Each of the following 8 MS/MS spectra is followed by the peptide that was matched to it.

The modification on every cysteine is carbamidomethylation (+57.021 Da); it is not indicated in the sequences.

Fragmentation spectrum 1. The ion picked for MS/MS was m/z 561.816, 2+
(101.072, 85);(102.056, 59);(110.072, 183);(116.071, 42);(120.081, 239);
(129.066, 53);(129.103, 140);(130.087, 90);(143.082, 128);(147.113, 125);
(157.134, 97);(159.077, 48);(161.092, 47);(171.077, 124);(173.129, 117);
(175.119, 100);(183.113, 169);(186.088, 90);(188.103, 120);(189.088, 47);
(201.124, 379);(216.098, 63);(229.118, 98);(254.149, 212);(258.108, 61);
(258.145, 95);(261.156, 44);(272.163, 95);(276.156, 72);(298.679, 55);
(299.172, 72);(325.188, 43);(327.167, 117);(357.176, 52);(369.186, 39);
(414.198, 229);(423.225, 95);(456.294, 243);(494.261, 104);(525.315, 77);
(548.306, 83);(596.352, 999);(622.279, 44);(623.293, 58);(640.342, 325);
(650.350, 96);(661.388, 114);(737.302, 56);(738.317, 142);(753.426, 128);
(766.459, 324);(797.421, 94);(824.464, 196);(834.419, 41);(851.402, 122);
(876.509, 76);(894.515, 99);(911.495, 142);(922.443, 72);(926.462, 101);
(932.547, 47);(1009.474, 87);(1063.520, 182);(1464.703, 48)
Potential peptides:
1. DIQGIPINPR | 99%
Elemental formula: C49H83N15O15
Bond coverage: 5 of 9
Fragment annotation:
(101.072, 85) "imm. Q";(102.056, 59) "n/a";(110.072, 183) "n/a";(116.071, 42) "n/a";(120.081, 239) "n/a";
(129.066, 53) "n/a";(129.103, 140) "n/a";(130.087, 90) "n/a";(143.082, 128) "n/a";(147.113, 125) "n/a";
(157.134, 97) "n/a";(159.077, 48) "n/a";(161.092, 47) "n/a";(171.077, 124) "n/a";(173.129, 117) "n/a";
(175.119, 100) "y1";(183.113, 169) "n/a";(186.088, 90) "n/a";(188.103, 120) "n/a";(189.088, 47) "n/a";
(201.124, 379) "a2";(216.098, 63) "n/a";(229.118, 98) "b2";(254.149, 212) "n/a";(258.108, 61) "n/a";
(258.145, 95) "n/a";(261.156, 44) "n/a";(272.163, 95) "n/a";(276.156, 72) "n/a";(298.679, 55) "y5^2";
(299.172, 72) "internal-IQG";(325.188, 43) "internal-PIN";(327.167, 117) "n/a";(357.176, 52) "b3";(369.186, 39) "y3-NH3";
(414.198, 229) "b4";(423.225, 95) "n/a";(456.294, 243) "n/a";(494.261, 104) "n/a";(525.315, 77) "n/a";
(548.306, 83) "n/a";(596.352, 999) "y5";(622.279, 44) "n/a";(623.293, 58) "n/a";(640.342, 325) "n/a";
(650.350, 96) "n/a";(661.388, 114) "n/a";(737.302, 56) "n/a";(738.317, 142) "n/a";(753.426, 128) "n/a";
(766.459, 324) "y7";(797.421, 94) "n/a";(824.464, 196) "n/a";(834.419, 41) "n/a";(851.402, 122) "n/a";
(876.509, 76) "n/a";(894.515, 99) "y8";(911.495, 142) "n/a";(922.443, 72) "n/a";(926.462, 101) "n/a";
(932.547, 47) "n/a";(1009.474, 87) "n/a";(1063.520, 182) "n/a";(1464.703, 48) "n/a"

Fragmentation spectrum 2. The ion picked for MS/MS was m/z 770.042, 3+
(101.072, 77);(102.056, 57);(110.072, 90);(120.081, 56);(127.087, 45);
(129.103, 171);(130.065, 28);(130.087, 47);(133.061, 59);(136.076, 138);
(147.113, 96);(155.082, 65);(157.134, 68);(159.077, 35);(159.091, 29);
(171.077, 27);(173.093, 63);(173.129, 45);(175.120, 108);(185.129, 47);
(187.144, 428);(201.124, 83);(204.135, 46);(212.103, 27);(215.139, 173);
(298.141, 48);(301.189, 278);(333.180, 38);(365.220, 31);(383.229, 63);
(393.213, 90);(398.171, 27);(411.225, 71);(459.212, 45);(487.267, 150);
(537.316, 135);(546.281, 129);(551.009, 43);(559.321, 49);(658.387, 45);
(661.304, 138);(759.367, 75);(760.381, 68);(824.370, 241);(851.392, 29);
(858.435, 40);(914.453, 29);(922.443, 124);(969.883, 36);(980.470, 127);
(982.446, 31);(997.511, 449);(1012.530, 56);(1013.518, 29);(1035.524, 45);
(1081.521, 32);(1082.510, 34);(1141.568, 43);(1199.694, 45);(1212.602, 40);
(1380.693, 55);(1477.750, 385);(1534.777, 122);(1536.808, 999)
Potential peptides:
1. TIEDVSEGPPAAECTLTPHGVK | 90%
Elemental formula: C98H158N26O36S
Bond coverage: 10 of 21
Fragment annotation:
(101.072, 77) "n/a";(102.056, 57) "imm. E";(110.072, 90) "imm. H";(120.081, 56) "n/a";(127.087, 45) "n/a";
(129.103, 171) "y1-H2O";(130.065, 28) "n/a";(130.087, 47) "y1-NH3";(133.061, 59) "n/a";(136.076, 138) "n/a";
(147.113, 96) "y1";(155.082, 65) "n/a";(157.134, 68) "n/a";(159.077, 35) "n/a";(159.091, 29) "n/a";
(171.077, 27) "n/a";(173.093, 63) "n/a";(173.129, 45) "n/a";(175.120, 108) "n/a";(185.129, 47) "n/a";
(187.144, 428) "a2";(201.124, 83) "n/a";(204.135, 46) "n/a";(212.103, 27) "n/a";(215.139, 173) "b2";
(298.141, 48) "n/a";(301.189, 278) "n/a";(333.180, 38) "n/a";(365.220, 31) "n/a";(383.229, 63) "n/a";
(393.213, 90) "n/a";(398.171, 27) "n/a";(411.225, 71) "n/a";(459.212, 45) "b4";(487.267, 150) "n/a";
(537.316, 135) "y5";(546.281, 129) "n/a";(551.009, 43) "n/a";(559.321, 49) "n/a";(658.387, 45) "n/a";
(661.304, 138) "n/a";(759.367, 75) "y15-NH3^2";(760.381, 68) "n/a";(824.370, 241) "n/a";(851.392, 29) "n/a";
(858.435, 40) "n/a";(914.453, 29) "n/a";(922.443, 124) "n/a";(969.883, 36) "n/a";(980.470, 127) "n/a";
(982.446, 31) "n/a";(997.511, 449) "n/a";(1012.530, 56) "y9";(1013.518, 29) "n/a";(1035.524, 45) "n/a";
(1081.521, 32) "b21^2";(1082.510, 34) "n/a";(1141.568, 43) "y10";(1199.694, 45) "n/a";(1212.602, 40) "y11";
(1380.693, 55) "y13";(1477.750, 385) "y14";(1534.777, 122) "y15";(1536.808, 999) "n/a"

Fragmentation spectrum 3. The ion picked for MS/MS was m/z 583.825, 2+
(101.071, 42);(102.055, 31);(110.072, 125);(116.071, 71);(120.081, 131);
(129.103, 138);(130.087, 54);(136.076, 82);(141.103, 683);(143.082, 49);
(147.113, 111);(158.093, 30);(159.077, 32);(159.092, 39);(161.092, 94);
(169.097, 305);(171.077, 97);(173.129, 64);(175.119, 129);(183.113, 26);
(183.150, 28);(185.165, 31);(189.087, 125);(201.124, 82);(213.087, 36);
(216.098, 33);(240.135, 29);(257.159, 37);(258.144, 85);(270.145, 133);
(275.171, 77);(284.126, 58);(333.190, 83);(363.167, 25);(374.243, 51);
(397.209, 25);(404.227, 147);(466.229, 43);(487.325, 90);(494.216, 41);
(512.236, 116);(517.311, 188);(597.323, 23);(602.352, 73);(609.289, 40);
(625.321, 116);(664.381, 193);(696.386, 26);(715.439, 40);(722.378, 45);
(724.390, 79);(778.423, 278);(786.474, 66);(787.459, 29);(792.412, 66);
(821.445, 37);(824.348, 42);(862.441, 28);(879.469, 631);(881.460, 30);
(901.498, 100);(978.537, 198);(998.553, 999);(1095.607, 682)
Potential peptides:
1. APPDALDLVQK | 99%
Elemental formula: C52H87N13O17
Bond coverage: 10 of 10
Fragment annotation:
(101.071, 42) "imm. Q";(102.055, 31) "n/a";(110.072, 125) "n/a";(116.071, 71) "n/a";(120.081, 131) "n/a";
(129.103, 138) "y1-H2O";(130.087, 54) "y1-NH3";(136.076, 82) "n/a";(141.103, 683) "a2";(143.082, 49) "n/a";
(147.113, 111) "y1";(158.093, 30) "n/a";(159.077, 32) "n/a";(159.092, 39) "n/a";(161.092, 94) "n/a";
(169.097, 305) "b2";(171.077, 97) "n/a";(173.129, 64) "n/a";(175.119, 129) "n/a";(183.113, 26) "n/a";
(183.150, 28) "n/a";(185.165, 31) "n/a";(189.087, 125) "n/a";(201.124, 82) "n/a";(213.087, 36) "internal-PD";
(216.098, 33) "n/a";(240.135, 29) "n/a";(257.159, 37) "y2-H2O";(258.144, 85) "y2-NH3";(270.145, 133) "n/a";
(275.171, 77) "y2";(284.126, 58) "internal-PDA";(333.190, 83) "n/a";(363.167, 25) "b4-H2O";(374.243, 51) "y3";
(397.209, 25) "internal-PDAL";(404.227, 147) "n/a";(466.229, 43) "n/a";(487.325, 90) "y4";(494.216, 41) "n/a";
(512.236, 116) "internal-PDALD";(517.311, 188) "n/a";(597.323, 23) "n/a";(602.352, 73) "y5";(609.289, 40) "internal-PPDALD";
(625.321, 116) "internal-PDALDL";(664.381, 193) "n/a";(696.386, 26) "n/a";(715.439, 40) "y6";(722.378, 45) "n/a";
(724.390, 79) "n/a";(778.423, 278) "n/a";(786.474, 66) "y7";(787.459, 29) "n/a";(792.412, 66) "n/a";
(821.445, 37) "n/a";(824.348, 42) "n/a";(862.441, 28) "n/a";(879.469, 631) "n/a";(881.460, 30) "n/a";
(901.498, 100) "y8";(978.537, 198) "n/a";(998.553, 999) "y9";(1095.607, 682) "y10"

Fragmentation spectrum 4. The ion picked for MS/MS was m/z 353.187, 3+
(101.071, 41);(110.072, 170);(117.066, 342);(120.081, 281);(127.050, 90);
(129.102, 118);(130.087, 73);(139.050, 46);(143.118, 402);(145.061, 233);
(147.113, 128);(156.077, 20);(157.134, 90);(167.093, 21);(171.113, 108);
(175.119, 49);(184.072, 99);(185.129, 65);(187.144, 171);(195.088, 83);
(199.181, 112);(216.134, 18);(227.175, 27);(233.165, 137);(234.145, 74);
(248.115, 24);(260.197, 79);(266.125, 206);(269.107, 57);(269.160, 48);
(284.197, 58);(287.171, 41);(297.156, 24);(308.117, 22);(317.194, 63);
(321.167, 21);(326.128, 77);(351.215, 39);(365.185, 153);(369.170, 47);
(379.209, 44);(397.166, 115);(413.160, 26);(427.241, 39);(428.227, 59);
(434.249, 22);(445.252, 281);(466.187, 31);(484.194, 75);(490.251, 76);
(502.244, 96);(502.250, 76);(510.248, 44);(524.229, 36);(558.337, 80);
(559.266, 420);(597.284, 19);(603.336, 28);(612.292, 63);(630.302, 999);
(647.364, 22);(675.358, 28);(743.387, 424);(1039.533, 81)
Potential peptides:
1. GSGLIAGHMSK | 99%
Elemental formula: C44H76N14O14S
Bond coverage: 8 of 10
Fragment annotation:
(101.071, 41) "n/a";(110.072, 170) "imm. H";(117.066, 342) "a2";(120.081, 281) "n/a";(127.050, 90) "b2-H2O";
(129.102, 118) "y1-H2O";(130.087, 73) "y1-NH3";(139.050, 46) "n/a";(143.118, 402) "internal-GL-CO";(145.061, 233) "b2";
(147.113, 128) "y1";(156.077, 20) "n/a";(157.134, 90) "internal-IA-CO";(167.093, 21) "internal-GH-CO";(171.113, 108) "internal-GL";
(175.119, 49) "n/a";(184.072, 99) "b3-H2O";(185.129, 65) "internal-IA";(187.144, 171) "n/a";(195.088, 83) "internal-GH";
(199.181, 112) "internal-LI-CO";(216.134, 18) "y2-H2O";(227.175, 27) "internal-LI";(233.165, 137) "n/a";(234.145, 74) "y2";
(248.115, 24) "n/a";(260.197, 79) "n/a";(266.125, 206) "internal-AGH";(269.107, 57) "internal-HM";(269.160, 48) "n/a";
(284.197, 58) "internal-GLI";(287.171, 41) "n/a";(297.156, 24) "b4-H2O";(308.117, 22) "n/a";(317.194, 63) "n/a";
(321.167, 21) "n/a";(326.128, 77) "internal-GHM";(351.215, 39) "n/a";(365.185, 153) "y3";(369.170, 47) "n/a";
(379.209, 44) "internal-IAGH";(397.166, 115) "internal-AGHM";(413.160, 26) "internal-GHMS";(427.241, 39) "n/a";(428.227, 59) "n/a";
(434.249, 22) "n/a";(445.252, 281) "n/a";(466.187, 31) "n/a";(484.194, 75) "n/a";(490.251, 76) "n/a";
(502.244, 96) "y4";(502.250, 76) "n/a";(510.248, 44) "n/a";(524.229, 36) "n/a";(558.337, 80) "n/a";
(559.266, 420) "y5";(597.284, 19) "n/a";(603.336, 28) "n/a";(612.292, 63) "y6-H2O";(630.302, 999) "y6";
(647.364, 22) "n/a";(675.358, 28) "b8-H2O";(743.387, 424) "y7";(1039.533, 81) "n/a"

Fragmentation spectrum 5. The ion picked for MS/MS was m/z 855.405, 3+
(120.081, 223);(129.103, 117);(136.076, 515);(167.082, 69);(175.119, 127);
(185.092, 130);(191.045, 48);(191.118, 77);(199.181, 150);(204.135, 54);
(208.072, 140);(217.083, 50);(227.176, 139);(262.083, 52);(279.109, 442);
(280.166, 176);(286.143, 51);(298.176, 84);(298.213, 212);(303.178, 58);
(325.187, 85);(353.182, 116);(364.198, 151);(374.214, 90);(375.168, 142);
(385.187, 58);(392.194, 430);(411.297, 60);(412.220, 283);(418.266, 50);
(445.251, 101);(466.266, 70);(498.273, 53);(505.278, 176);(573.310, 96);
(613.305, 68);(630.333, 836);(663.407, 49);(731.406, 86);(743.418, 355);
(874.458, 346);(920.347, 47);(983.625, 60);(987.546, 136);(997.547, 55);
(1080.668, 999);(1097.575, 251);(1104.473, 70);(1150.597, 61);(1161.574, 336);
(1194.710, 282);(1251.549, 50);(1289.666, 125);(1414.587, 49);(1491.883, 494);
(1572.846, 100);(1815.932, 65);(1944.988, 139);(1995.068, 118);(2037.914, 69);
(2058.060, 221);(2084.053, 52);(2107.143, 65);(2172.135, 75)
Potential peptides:
1. SETESEQEIAFYYLMLGQAAQR | 99%
Elemental formula: C112H170N28O39S
Bond coverage: 14 of 21
Fragment annotation:
(120.081, 223) "imm. F";(129.103, 117) "n/a";(136.076, 515) "imm. Y";(167.082, 69) "n/a";(175.119, 127) "y1";
(185.092, 130) "n/a";(191.045, 48) "n/a";(191.118, 77) "n/a";(199.181, 150) "n/a";(204.135, 54) "n/a";
(208.072, 140) "n/a";(217.083, 50) "b2";(227.176, 139) "n/a";(262.083, 52) "n/a";(279.109, 442) "n/a";
(280.166, 176) "n/a";(286.143, 51) "n/a";(298.176, 84) "n/a";(298.213, 212) "n/a";(303.178, 58) "y2";
(325.187, 85) "n/a";(353.182, 116) "n/a";(364.198, 151) "n/a";(374.214, 90) "y3";(375.168, 142) "n/a";
(385.187, 58) "n/a";(392.194, 430) "n/a";(411.297, 60) "n/a";(412.220, 283) "n/a";(418.266, 50) "n/a";
(445.251, 101) "y4";(466.266, 70) "n/a";(498.273, 53) "n/a";(505.278, 176) "n/a";(573.310, 96) "y5";
(613.305, 68) "y6-NH3";(630.333, 836) "y6";(663.407, 49) "n/a";(731.406, 86) "n/a";(743.418, 355) "y7";
(874.458, 346) "y8";(920.347, 47) "b8";(983.625, 60) "n/a";(987.546, 136) "y9";(997.547, 55) "n/a";
(1080.668, 999) "n/a";(1097.575, 251) "n/a";(1104.473, 70) "b10";(1150.597, 61) "y10";(1161.574, 336) "n/a";
(1194.710, 282) "n/a";(1251.549, 50) "b11";(1289.666, 125) "n/a";(1414.587, 49) "b12";(1491.883, 494) "n/a";
(1572.846, 100) "n/a";(1815.932, 65) "n/a";(1944.988, 139) "n/a";(1995.068, 118) "n/a";(2037.914, 69) "n/a";
(2058.060, 221) "n/a";(2084.053, 52) "n/a";(2107.143, 65) "n/a";(2172.135, 75) "n/a"

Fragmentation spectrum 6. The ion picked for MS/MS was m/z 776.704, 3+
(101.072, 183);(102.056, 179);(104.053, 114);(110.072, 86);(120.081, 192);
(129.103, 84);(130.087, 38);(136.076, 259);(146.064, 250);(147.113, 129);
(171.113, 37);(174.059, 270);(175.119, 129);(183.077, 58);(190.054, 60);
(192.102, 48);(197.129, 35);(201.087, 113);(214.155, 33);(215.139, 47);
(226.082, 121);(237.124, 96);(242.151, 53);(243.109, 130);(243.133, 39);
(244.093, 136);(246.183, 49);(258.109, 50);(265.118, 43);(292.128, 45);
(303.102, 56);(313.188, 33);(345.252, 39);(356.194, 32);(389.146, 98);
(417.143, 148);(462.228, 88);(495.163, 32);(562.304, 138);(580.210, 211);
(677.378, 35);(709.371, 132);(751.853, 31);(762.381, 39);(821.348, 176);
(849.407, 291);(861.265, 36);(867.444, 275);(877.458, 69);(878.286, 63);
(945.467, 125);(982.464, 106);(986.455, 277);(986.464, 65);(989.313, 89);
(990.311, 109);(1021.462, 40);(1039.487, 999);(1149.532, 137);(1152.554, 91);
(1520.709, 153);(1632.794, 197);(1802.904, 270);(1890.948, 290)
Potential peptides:
1. [Acetyl]-MENYQLLNQLGDGTFGCVVK | 99%
Elemental formula: C101H158N26O33S2
Bond coverage: 14 of 19
Fragment annotation:
(101.072, 183) "imm. Q";(102.056, 179) "imm. E";(104.053, 114) "imm. M";(110.072, 86) "n/a";(120.081, 192) "imm. F";
(129.103, 84) "y1-H2O";(130.087, 38) "y1-NH3";(136.076, 259) "imm. Y";(146.064, 250) "a1";(147.113, 129) "y1";
(171.113, 37) "internal-LG";(174.059, 270) "b1";(175.119, 129) "n/a";(183.077, 58) "n/a";(190.054, 60) "n/a";
(192.102, 48) "n/a";(197.129, 35) "n/a";(201.087, 113) "n/a";(214.155, 33) "internal-QL-CO";(215.139, 47) "n/a";
(226.082, 121) "internal-EN-H2O";(237.124, 96) "n/a";(242.151, 53) "internal-QL";(243.109, 130) "internal-NQ";(243.133, 39) "n/a";
(244.093, 136) "internal-EN";(246.183, 49) "y2";(258.109, 50) "n/a";(265.118, 43) "n/a";(292.128, 45) "internal-YQ";
(303.102, 56) "b2";(313.188, 33) "n/a";(345.252, 39) "y3";(356.194, 32) "internal-LNQ";(389.146, 98) "a3";
(417.143, 148) "b3";(462.228, 88) "n/a";(495.163, 32) "n/a";(562.304, 138) "y5";(580.210, 211) "b4";
(677.378, 35) "n/a";(709.371, 132) "y6";(751.853, 31) "n/a";(762.381, 39) "n/a";(821.348, 176) "b6";
(849.407, 291) "n/a";(861.265, 36) "n/a";(867.444, 275) "y8";(877.458, 69) "n/a";(878.286, 63) "n/a";
(945.467, 125) "n/a";(982.464, 106) "y9";(986.455, 277) "n/a";(986.464, 65) "n/a";(989.313, 89) "n/a";
(990.311, 109) "n/a";(1021.462, 40) "y10-H2O";(1039.487, 999) "y10";(1149.532, 137) "n/a";(1152.554, 91) "y11";
(1520.709, 153) "n/a";(1632.794, 197) "n/a";(1802.904, 270) "n/a";(1890.948, 290) "n/a"

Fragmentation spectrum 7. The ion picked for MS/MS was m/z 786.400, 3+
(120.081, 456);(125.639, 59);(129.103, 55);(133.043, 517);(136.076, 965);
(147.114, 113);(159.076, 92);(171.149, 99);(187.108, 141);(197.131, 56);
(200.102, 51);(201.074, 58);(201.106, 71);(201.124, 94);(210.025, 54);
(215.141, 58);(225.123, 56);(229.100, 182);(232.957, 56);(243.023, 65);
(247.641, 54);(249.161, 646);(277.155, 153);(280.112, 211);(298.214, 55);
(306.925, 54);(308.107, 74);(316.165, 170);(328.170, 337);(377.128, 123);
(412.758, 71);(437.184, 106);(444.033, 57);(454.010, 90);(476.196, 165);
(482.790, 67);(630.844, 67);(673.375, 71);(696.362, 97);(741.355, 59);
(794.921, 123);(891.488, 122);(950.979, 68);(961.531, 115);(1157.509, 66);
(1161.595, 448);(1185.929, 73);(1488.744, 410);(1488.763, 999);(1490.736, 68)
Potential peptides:
1. YLCFSVVPMVAEAFAHGFLAK | 90%
Elemental formula: C112H165N25O27S2
Bond coverage: 8 of 20
Fragment annotation:
(120.081, 456) "imm. F";(125.639, 59) "n/a";(129.103, 55) "y1-H2O";(133.043, 517) "imm. C(cam)";(136.076, 965) "imm. Y";
(147.114, 113) "y1";(159.076, 92) "n/a";(171.149, 99) "n/a";(187.108, 141) "internal-SV";(197.131, 56) "internal-VP";
(200.102, 51) "n/a";(201.074, 58) "n/a";(201.106, 71) "internal-PM-CO";(201.124, 94) "y2-NH3";(210.025, 54) "n/a";
(215.141, 58) "n/a";(225.123, 56) "n/a";(229.100, 182) "internal-PM";(232.957, 56) "n/a";(243.023, 65) "n/a";
(247.641, 54) "n/a";(249.161, 646) "a2";(277.155, 153) "b2";(280.112, 211) "internal-CF-CO";(298.214, 55) "n/a";
(306.925, 54) "n/a";(308.107, 74) "internal-CF";(316.165, 170) "n/a";(328.170, 337) "internal-VPM";(377.128, 123) "n/a";
(412.758, 71) "n/a";(437.184, 106) "b3";(444.033, 57) "n/a";(454.010, 90) "n/a";(476.196, 165) "n/a";
(482.790, 67) "n/a";(630.844, 67) "y12^2";(673.375, 71) "n/a";(696.362, 97) "y13^2";(741.355, 59) "n/a";
(794.921, 123) "n/a";(891.488, 122) "n/a";(950.979, 68) "n/a";(961.531, 115) "y9";(1157.509, 66) "n/a";
(1161.595, 448) "y11";(1185.929, 73) "n/a";(1488.744, 410) "n/a";(1488.763, 999) "y14";(1490.736, 68) "n/a"

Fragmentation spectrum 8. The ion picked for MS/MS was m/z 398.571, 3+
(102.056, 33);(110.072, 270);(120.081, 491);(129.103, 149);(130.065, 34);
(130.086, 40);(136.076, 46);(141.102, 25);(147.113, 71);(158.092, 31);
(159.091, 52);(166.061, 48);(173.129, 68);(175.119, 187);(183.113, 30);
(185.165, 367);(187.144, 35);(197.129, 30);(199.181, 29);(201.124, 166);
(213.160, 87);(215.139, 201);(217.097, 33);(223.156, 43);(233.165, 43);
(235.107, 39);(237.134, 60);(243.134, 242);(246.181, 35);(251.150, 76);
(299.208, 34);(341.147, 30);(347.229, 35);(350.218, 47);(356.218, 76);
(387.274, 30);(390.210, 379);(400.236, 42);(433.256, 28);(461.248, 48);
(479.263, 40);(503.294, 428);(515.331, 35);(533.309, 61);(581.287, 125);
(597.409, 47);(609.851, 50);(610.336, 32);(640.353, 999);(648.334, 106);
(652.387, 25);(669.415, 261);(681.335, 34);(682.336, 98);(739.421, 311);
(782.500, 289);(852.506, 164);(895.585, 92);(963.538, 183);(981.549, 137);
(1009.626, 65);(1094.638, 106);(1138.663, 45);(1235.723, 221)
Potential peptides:
1. VLELVHLGSAR | 99%
Elemental formula: C53H92N16O15
Bond coverage: 8 of 10
Fragment annotation:
(102.056, 33) "imm. E";(110.072, 270) "imm. H";(120.081, 491) "n/a";(129.103, 149) "n/a";(130.065, 34) "n/a";
(130.086, 40) "n/a";(136.076, 46) "n/a";(141.102, 25) "n/a";(147.113, 71) "n/a";(158.092, 31) "y1-NH3";
(159.091, 52) "n/a";(166.061, 48) "n/a";(173.129, 68) "n/a";(175.119, 187) "y1";(183.113, 30) "n/a";
(185.165, 367) "a2";(187.144, 35) "n/a";(197.129, 30) "n/a";(199.181, 29) "n/a";(201.124, 166) "n/a";
(213.160, 87) "b2";(215.139, 201) "internal-LE-CO";(217.097, 33) "n/a";(223.156, 43) "internal-HL-CO";(233.165, 43) "n/a";
(235.107, 39) "n/a";(237.134, 60) "internal-VH";(243.134, 242) "internal-LE";(246.181, 35) "n/a";(251.150, 76) "internal-HL";
(299.208, 34) "n/a";(341.147, 30) "n/a";(347.229, 35) "n/a";(350.218, 47) "internal-LVH";(356.218, 76) "internal-LEL";
(387.274, 30) "n/a";(390.210, 379) "y4";(400.236, 42) "n/a";(433.256, 28) "n/a";(461.248, 48) "n/a";
(479.263, 40) "internal-ELVH";(503.294, 428) "y5";(515.331, 35) "n/a";(533.309, 61) "n/a";(581.287, 125) "n/a";
(597.409, 47) "n/a";(609.851, 50) "n/a";(610.336, 32) "n/a";(640.353, 999) "y6";(648.334, 106) "n/a";
(652.387, 25) "n/a";(669.415, 261) "n/a";(681.335, 34) "n/a";(682.336, 98) "n/a";(739.421, 311) "y7";
(782.500, 289) "n/a";(852.506, 164) "y8";(895.585, 92) "n/a";(963.538, 183) "y9-H2O";(981.549, 137) "y9";
(1009.626, 65) "n/a";(1094.638, 106) "y10";(1138.663, 45) "n/a";(1235.723, 221) "n/a"

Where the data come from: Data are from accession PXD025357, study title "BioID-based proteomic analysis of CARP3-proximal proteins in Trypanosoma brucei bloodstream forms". Source species: Trypanosoma brucei. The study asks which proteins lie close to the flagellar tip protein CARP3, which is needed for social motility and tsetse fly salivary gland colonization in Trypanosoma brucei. The digest was prepared with trypsin. Instrument for these spectra: Q Exactive. These are deconvoluted peaks, so an ion of higher charge, the precursor included, can appear at its 1+ m/z.